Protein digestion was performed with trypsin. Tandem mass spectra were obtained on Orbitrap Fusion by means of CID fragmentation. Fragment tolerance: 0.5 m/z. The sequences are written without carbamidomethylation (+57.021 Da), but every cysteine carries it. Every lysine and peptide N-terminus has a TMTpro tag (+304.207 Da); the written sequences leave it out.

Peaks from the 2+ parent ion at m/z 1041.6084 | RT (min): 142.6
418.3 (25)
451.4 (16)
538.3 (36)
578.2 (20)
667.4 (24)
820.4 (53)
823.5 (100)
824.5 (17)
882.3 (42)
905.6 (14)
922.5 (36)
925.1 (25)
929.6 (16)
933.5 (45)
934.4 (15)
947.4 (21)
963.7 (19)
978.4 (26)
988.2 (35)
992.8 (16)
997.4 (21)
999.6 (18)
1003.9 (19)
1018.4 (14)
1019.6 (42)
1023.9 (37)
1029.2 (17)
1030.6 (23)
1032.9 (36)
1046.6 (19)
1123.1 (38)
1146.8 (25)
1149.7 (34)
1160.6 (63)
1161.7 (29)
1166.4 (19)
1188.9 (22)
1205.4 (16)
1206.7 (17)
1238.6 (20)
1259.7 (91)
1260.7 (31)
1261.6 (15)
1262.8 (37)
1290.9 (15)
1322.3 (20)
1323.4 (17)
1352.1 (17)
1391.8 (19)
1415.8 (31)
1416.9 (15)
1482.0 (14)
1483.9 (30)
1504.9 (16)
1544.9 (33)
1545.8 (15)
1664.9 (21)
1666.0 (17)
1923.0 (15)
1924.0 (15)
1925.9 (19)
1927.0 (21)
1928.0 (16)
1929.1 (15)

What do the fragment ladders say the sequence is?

Precursor m/z = 1041.6084, charge = 2+, neutral mass = 2081.202 Da.

Series: y; read from: C-terminus; start: water plus a proton (19.018):
y1 451.4: +432.4 = K(+304.21)
y2 538.3: +86.9 = S
y3 667.4: +129.1 = E
y? 823.5: +156.1 = possibly R, or G + V
y? 922.5: +99.0 = V
y? 1149.7: +227.2 = possibly A + R, or L/I + N, or Q + V
y? 1262.8: +113.1 = L/I
y? 1391.8: +129.0 = E
y? 1504.9: +113.1 = L/I
y? 1664.9: +160.0 = C(+57.02)
MH+ minus the last y ion: 417.3 = L/I with the terminal +304.21

b series read N-terminus first; origin at a proton (1.007):
b1 418.3: +417.3 = L/I with the terminal +304.21
b? 820.4: +402.1 = a stretch of undetermined residues
b? 933.5: +113.1 = L/I
b? 1046.6: +113.1 = L/I
b? 1160.6: +114.0 = N
b? 1259.7: +99.1 = V
b? 1415.8: +156.1 = possibly R, or G + V
b? 1544.9: +129.1 = E
End of the b ladder to MH+ - H2O: 519.3 = possibly K(+304.21) + S

Together the steps give LCLELLNV{156.1}ESK, with each open stretch written as its mass. I and L are not distinguished.

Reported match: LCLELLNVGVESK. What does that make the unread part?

156.1: GV, 156.090 by calculation
The peptide's calculated mass is 2081.205 Da.

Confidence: 99%
Assignments: 823.5 is y5, 1259.7 is b8, 1160.6 is b7, 820.4 is b4, 933.5 is b5, 1019.6 is y7-17, 1262.8 is y9, 538.3 is y2, 922.5 is y6, 1032.9 is parent-18^2+, 1149.7 is y8, 1544.9 is b11, 1415.8 is b10, 1260.7 is b8 M+1, 1161.7 is b7 M+1, 418.3 is b1, 667.4 is y3, 1664.9 is y12, 1046.6 is b6, 1391.8 is y10, 1666.0 is y12 M+1, 824.5 is y5 M+1, 451.4 is y1, 1504.9 is y11, 1545.8 is b11 M+1, 1416.9 is b10 M+1, 934.4 is b5 M+1, 905.6 is a5 or y6-17